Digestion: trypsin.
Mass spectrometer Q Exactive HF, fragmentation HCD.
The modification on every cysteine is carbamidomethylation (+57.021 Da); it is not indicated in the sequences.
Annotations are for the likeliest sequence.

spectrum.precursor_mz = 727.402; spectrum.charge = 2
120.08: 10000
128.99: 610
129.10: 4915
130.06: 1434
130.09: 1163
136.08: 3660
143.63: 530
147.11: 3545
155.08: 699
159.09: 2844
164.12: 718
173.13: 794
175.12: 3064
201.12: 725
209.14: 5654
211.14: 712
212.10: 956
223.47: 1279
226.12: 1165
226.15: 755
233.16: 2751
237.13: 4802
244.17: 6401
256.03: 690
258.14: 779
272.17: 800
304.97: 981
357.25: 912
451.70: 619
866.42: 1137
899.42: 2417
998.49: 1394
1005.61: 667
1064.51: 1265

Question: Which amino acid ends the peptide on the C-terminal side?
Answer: Lysine (K)

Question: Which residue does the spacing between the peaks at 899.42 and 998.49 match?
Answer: Measured gap 99.07 versus residue mass 99.07: a match to valine (V).

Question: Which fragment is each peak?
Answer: {"120.08": "F immonium", "129.10": "y1-H2O", "130.09": "y1-NH3", "147.11": "y1", "173.13": "VT-CO internal", "201.12": "VT internal", "209.14": "a2", "211.14": "LP internal", "226.15": "y2-H2O", "237.13": "b2", "244.17": "y2", "357.25": "y3", "899.42": "b8", "998.49": "b9"}

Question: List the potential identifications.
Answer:
1. HVTFEDGLVVLPK	0.99

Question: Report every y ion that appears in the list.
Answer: y1, y2 and y3.

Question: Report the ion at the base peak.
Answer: mz=120.08; ion=F immonium; description=the immonium ion of phenylalanine